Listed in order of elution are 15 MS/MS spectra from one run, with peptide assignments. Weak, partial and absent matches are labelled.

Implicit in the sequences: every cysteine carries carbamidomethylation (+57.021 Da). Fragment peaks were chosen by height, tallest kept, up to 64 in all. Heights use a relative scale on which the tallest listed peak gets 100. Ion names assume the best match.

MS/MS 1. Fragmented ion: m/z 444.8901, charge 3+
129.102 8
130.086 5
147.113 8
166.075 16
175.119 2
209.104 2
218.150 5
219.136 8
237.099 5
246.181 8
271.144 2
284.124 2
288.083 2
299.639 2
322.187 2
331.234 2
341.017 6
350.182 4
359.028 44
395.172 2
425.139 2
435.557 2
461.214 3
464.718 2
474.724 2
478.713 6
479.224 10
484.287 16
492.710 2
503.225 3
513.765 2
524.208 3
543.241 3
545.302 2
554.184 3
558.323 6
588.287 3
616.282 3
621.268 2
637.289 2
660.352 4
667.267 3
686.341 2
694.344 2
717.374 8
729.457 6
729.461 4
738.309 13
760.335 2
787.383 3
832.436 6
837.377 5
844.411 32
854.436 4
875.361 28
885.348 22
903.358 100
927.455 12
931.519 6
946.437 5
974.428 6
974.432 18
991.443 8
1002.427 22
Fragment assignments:
147.113	y1+ +K
218.150	y2+ +A
331.234	y3+ +L
660.352	y6+ +DDV
717.374	y7+ +G
854.436	y8+ +H
237.099	b2+ +[Formyl]-HA
350.182	b3+ +L
479.224	b4+ +E
616.282	b5+ +H
903.358	b8+ +GDD
1002.427	b9+ +V
129.102	y1-H2O+
130.086	y1-NH3+
461.214	b4-H2O+
299.639	b5-H2O++
885.348	b8-H2O+
492.710	b9-H2O++
209.104	a2+
322.187	a3+
588.287	a5+
875.361	a8+
974.432	a9+
288.083	internal GDD
425.139	internal HGDD
Leading candidate: [Formyl]-HALEHGDDVLAK - high

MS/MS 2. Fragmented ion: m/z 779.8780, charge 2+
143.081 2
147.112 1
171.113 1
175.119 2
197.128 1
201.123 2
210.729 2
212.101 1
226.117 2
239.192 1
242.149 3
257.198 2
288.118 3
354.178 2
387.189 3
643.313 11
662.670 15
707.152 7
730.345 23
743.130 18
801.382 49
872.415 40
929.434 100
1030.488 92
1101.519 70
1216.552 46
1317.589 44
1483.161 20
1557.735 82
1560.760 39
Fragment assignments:
175.119	y1+ +R
643.313	y7+
730.345	y8+ +S
801.382	y9+ +A
872.415	y10+ +A
929.434	y11+ +G
1030.488	y12+ +T
1101.519	y13+ +A
1216.552	y14+ +D
1317.589	y15+ +T
143.081	b2+ +AA
242.149	b3+ +V
171.113	internal AV
201.123	internal VT
288.118	internal TDA
Leading candidate: AAVTDATGAASSAAAD[Dehydrated]AR - moderate; else AAVTDATGAASS[Dehydrated]AAADAR - very low
These differ only in where the modification sits.

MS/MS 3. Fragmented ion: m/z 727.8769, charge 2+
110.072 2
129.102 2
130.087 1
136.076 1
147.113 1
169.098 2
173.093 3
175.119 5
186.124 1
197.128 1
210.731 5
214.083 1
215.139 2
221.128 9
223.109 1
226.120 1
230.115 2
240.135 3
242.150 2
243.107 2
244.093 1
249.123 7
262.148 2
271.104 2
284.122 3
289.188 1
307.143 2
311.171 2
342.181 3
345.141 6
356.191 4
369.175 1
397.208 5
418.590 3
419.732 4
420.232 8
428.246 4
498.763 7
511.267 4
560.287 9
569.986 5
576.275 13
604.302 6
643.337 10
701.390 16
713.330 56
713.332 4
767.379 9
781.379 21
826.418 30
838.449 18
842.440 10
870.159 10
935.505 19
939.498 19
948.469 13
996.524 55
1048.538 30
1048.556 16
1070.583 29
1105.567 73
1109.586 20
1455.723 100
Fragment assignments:
175.119	y1+ +R
576.275	y5+
713.332	y6+ +H
826.418	y7+ +I
939.498	y8+ +L
996.524	y9+ +G
498.763	y9++
173.093	b2+ +TA
230.115	b3+ +G
345.141	b4+ +D
935.505	b10+
604.302	y11-NH3++
244.093	internal AGD
110.072	imm H
Leading candidate: TAGDLGLIHGTNER isolated at M+1 - very high

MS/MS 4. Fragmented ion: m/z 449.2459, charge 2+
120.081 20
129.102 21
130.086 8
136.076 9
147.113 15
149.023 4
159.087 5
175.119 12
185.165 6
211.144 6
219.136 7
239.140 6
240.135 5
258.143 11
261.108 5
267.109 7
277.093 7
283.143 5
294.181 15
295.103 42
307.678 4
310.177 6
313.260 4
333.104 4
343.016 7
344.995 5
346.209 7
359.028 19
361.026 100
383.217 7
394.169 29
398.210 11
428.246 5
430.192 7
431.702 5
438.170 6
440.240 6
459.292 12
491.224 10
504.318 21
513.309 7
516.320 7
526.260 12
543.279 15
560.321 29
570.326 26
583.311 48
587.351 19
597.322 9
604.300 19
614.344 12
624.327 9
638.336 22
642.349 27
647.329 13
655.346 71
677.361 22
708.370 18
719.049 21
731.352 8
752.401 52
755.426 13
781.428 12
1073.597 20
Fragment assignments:
147.113	y1+ +K
294.181	y2+ +F
504.318	y4+ +PL
295.103	b2+ +[Formyl]-EH
394.169	b3+ +V
491.224	b4+ +P
129.102	y1-H2O+
130.086	y1-NH3+
277.093	b2-H2O+
267.109	a2+
440.240	precursor-H2O++
120.081	imm F
Leading candidate: [Formyl]-EHVPLFK - moderate

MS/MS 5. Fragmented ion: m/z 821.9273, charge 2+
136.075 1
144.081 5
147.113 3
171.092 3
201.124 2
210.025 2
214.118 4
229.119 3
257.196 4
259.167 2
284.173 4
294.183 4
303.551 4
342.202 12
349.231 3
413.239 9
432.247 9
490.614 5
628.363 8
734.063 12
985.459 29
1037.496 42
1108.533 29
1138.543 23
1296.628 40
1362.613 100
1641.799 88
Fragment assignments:
147.113	y1+ +K
432.247	y4+ +DAV
628.363	y6+ +PV
229.119	b2+ +[Formyl]-TV
342.202	b3+ +L
413.239	b4+ +A
201.124	a2+
Leading candidate: [Formyl]-TVLAACEKNPVDAVK - very low

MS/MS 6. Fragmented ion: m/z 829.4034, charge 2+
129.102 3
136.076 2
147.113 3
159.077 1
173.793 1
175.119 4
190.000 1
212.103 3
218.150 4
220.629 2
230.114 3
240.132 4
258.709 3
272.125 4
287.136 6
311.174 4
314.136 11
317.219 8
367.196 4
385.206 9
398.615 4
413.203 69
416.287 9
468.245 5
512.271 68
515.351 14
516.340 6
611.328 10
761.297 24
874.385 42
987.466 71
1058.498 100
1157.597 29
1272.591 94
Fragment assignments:
175.119	y1+ +R
761.297	y8+
874.385	y9+ +I
987.466	y10+ +L
1058.498	y11+ +A
1272.591	y13+ +DV
159.077	b2+ +TG
230.114	b3+ +A
287.136	b4+ +G
212.103	b3-H2O+
272.125	internal GVD
385.206	internal VDVA
Leading candidate: TGAGVDVALICD[Dehydrated]GSGAGR - moderate; else TGAGVDVALICDGS[Dehydrated]GAGR - very low
These differ only in where the modification sits.

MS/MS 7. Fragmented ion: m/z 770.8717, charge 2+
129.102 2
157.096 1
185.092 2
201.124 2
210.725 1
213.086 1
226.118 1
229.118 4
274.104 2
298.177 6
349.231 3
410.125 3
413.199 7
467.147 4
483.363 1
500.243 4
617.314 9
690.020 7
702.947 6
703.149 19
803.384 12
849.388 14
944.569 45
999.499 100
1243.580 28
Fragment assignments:
617.314	y5+
803.384	y7+ +GE
999.499	y9+ +PV
1243.580	y11+ +DE
185.092	b2+ +[Formyl]-GV
298.177	b3+ +L
413.199	b4+ +D
157.096	a2+
201.124	internal LD-CO
229.118	internal LD
Leading candidate: [Formyl]-GVLDEPVGEGTHFR - very low

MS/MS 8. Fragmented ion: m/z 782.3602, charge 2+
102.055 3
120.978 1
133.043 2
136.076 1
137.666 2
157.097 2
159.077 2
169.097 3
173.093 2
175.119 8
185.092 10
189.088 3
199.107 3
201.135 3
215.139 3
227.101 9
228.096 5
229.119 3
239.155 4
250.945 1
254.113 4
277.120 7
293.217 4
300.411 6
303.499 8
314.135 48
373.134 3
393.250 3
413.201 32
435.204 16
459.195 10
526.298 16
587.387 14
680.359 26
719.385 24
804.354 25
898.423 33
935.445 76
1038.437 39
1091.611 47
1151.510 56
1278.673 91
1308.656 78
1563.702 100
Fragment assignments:
435.204	y3+ +CQK
1038.437	y9+
1151.510	y10+ +L
185.092	b2+ +[Formyl]-GV
314.135	b3+ +E
413.201	b4+ +V
680.359	b7-H2O+
157.097	a2+
102.055	imm E
133.043	imm C(cam)
Leading candidate: [Formyl]-GVEVLTAACEACQK - low

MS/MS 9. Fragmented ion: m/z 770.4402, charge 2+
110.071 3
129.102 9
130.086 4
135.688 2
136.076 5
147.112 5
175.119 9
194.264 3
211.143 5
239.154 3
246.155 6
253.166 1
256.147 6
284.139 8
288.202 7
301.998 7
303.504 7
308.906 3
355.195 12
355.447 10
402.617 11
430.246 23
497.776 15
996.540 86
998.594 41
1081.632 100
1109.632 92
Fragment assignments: none made
Leading candidate: unknown

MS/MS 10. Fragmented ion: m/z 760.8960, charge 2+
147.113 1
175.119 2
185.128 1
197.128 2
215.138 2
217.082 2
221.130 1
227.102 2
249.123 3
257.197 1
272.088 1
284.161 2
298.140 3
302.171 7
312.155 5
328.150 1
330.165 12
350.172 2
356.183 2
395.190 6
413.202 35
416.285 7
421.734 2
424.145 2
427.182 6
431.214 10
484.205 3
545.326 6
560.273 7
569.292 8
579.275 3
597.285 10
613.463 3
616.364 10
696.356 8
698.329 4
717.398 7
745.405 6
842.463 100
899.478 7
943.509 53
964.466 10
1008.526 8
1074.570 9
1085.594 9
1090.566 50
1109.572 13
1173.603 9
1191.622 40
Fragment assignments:
147.113	y1+ +K
416.285	y4+ +GLV
545.326	y5+ +E
616.364	y6+ +A
745.405	y7+ +E
842.463	y8+ +P
421.734	y8++
943.509	y9+ +T
1090.566	y10+ +F
1191.622	y11+ +T
217.082	b2+ +[Formyl]-ST
330.165	b3+ +L
431.214	b4+ +T
1173.603	y11-H2O+
312.155	b3-H2O+
413.202	b4-H2O+
560.273	b5-H2O+
302.171	a3+
197.128	internal TL-H2O
215.138	internal TL
221.130	internal TF-CO
227.102	internal PE
249.123	internal TF
298.140	internal PEA
328.150	internal TPE
350.172	internal TFT
427.182	internal PEAE
484.205	internal PEAEG
597.285	internal PEAEGL
Leading candidate: [Formyl]-STLTFTPEAEGLVK - high

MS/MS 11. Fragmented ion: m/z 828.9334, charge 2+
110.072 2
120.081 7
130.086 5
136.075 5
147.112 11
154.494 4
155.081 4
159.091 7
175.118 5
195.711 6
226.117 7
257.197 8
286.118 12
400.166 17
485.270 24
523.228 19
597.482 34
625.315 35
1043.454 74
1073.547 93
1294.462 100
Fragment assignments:
147.112	y1+ +K
286.118	b2+ +[Formyl]-AW
400.166	b3+ +N
1043.454	b9+
130.086	y1-NH3+
159.091	imm W
Leading candidate: [Formyl]-AWNGDDIKDAAVLIK - very low

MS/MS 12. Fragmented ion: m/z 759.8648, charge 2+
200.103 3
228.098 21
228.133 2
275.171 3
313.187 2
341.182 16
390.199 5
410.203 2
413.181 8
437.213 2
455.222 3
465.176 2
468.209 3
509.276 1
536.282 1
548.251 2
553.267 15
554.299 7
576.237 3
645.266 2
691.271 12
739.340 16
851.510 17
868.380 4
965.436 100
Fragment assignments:
275.171	y3+ +AGK
390.199	y4+ +D
553.267	y5+ +Y
739.340	y6+ +W
868.380	y7+ +E
965.436	y8+ +P
228.098	b3+ +[Formyl]-AGA
341.182	b4+ +L
455.222	b5+ +N
554.299	b6+ +V
437.213	b5-H2O+
536.282	b6-H2O+
200.103	a3+
313.187	a4+
228.133	internal LN
413.181	internal PEW
465.176	internal WYD
691.271	internal PEWYD
Leading candidate: [Formyl]-AGALNVPEWYDAGK - moderate

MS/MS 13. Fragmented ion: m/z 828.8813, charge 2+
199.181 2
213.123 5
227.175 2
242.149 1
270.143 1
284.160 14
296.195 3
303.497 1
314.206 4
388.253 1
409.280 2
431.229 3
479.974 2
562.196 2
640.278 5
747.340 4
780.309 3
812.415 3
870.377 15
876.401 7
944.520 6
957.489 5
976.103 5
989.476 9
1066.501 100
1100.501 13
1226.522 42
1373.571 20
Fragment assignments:
640.278	y5+
870.377	y7+ +TE
1066.501	y9+ +PV
1226.522	y10+ +C
1373.571	y11+ +F
213.123	b2+ +[Formyl]-AI
284.160	b3+ +A
431.229	b4+ +F
Leading candidate: [Formyl]-AIAFCPVTECSFAR - low

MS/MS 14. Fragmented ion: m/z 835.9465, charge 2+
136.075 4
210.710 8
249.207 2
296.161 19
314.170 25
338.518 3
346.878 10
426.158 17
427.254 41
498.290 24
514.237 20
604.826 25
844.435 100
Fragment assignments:
844.435	y8+
314.170	b3+ +[Formyl]-VSV
427.254	b4+ +L
498.290	b5+ +A
296.161	b3-H2O+
Leading candidate: [Formyl]-VSVLAITDPGDSDIIK - low

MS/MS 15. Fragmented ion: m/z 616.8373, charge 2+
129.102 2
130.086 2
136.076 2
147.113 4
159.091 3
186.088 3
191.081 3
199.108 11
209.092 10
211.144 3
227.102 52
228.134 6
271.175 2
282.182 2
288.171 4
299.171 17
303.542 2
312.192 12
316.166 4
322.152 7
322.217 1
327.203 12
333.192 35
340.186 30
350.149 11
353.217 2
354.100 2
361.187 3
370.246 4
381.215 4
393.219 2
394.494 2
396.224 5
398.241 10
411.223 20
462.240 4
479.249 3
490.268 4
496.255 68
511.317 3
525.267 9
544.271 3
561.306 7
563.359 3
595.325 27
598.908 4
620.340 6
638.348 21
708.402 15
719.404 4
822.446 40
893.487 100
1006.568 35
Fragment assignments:
147.113	y1+ +K
333.192	y2+ +W
496.255	y3+ +Y
595.325	y4+ +V
708.402	y5+ +L
822.446	y6+ +N
893.487	y7+ +A
1006.568	y8+ +L
227.102	b2+ +[Formyl]-TP
340.186	b3+ +L
411.223	b4+ +A
525.267	b5+ +N
638.348	b6+ +L
129.102	y1-H2O+
130.086	y1-NH3+
316.166	y2-NH3+
209.092	b2-H2O+
620.340	b6-H2O+
719.404	b7-H2O+
199.108	a2+
312.192	a3+
186.088	internal AN
211.144	internal PL
228.134	internal NL
282.182	internal PLA
299.171	internal LAN
322.152	internal YW-CO
327.203	internal NLV
350.149	internal YW
396.224	internal PLAN
398.241	internal ANLV
490.268	internal NLVY
136.076	imm Y
159.091	imm W
Leading candidate: [Formyl]-TPLANLVYWK - high

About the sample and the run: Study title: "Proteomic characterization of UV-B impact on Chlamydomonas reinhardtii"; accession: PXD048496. The sample originates from Chlamydomonas reinhardtii. The study examines how UV-B exposure changes the proteome of the green alga Chlamydomonas reinhardtii, with attention to photoprotection and light-harvesting complex proteins. Cells were exposed to UV-B or kept under a UV-B-blocking filter, both under dim white light, for 16 h, in three biological replicates each. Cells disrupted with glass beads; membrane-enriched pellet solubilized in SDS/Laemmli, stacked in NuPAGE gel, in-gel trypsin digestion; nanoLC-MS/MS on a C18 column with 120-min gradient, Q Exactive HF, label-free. Digestion protease: trypsin. Which instrument? Q Exactive HF.